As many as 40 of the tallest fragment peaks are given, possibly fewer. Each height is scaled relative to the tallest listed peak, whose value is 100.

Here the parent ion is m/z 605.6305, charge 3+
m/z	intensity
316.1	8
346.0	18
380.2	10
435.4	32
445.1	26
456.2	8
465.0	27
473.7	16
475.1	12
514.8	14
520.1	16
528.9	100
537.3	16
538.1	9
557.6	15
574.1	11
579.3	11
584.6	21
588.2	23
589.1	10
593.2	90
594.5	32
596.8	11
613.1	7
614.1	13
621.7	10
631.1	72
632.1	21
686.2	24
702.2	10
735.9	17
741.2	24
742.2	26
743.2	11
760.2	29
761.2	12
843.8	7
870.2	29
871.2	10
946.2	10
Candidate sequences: no confident match
Precursor neutral mass: 1813.870 Da

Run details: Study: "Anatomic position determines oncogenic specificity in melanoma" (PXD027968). The sample material stems from Homo sapiens. For digestion, trypsin was used. These are CID spectra acquired on Orbitrap Fusion Lumos. MS2 resolution: low (0.5 m/z tolerance).